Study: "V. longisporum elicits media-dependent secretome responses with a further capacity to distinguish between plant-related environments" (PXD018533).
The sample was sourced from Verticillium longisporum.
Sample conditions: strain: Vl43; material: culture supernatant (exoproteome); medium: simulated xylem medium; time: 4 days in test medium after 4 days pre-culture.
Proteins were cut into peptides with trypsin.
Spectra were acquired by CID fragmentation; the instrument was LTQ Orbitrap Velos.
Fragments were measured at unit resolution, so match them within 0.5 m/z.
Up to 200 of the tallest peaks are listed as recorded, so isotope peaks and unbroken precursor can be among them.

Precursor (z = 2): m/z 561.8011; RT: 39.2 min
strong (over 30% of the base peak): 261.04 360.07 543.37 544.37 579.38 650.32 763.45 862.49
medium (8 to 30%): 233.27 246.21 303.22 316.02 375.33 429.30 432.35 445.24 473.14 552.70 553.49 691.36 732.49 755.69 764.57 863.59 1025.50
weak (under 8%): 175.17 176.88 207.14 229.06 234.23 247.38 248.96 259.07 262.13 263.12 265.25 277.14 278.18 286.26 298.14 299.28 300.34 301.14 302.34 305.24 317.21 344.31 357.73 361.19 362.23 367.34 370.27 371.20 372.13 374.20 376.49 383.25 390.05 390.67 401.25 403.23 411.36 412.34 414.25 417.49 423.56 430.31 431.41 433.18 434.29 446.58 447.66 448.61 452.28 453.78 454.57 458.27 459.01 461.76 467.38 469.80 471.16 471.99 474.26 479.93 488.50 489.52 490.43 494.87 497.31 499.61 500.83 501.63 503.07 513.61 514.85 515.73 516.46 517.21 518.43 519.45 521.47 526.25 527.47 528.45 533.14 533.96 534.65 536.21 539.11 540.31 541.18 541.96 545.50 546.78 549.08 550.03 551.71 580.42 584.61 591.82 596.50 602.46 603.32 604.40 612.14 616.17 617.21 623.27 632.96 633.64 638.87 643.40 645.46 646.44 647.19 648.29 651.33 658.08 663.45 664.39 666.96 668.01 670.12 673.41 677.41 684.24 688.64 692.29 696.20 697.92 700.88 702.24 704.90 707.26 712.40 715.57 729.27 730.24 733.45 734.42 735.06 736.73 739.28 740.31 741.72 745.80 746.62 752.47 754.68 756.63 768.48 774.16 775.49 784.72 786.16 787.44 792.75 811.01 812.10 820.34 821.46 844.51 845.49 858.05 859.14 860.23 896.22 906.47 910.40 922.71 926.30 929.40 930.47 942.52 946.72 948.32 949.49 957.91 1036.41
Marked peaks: y1 +R (175.17), y2 +Q (303.22), y3 +E (432.35), y4 +F (579.38), y5 +A (650.32), y6 +L (763.45), y7 +V (862.49), y8 +Y (1025.50), b2 +PY (261.04), b3 +V (360.07), b4 +L (473.14), b5 +A (544.37), b6 +F (691.36), b7 +E (820.34), y7-NH3 (845.49), b5-H2O (526.25), a2 (233.27), a4 (445.24), prec-H2O++ (552.70), b3 13C (361.19), y3 13C (433.18), b4 13C (474.26), b5 13C (545.50), y4 13C (580.42), y5 13C (651.33), b6 13C (692.29), y6 13C (764.57), b7 13C (821.46), y7 13C (863.59)
What it could be:
1) PYVLAFEQR	99%
Mods: none | Chemical formula: C53H79N13O14 | Precursor error: +0.6 ppm | Bond coverage: 8 of 8 | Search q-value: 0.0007 | Order taken from the database: none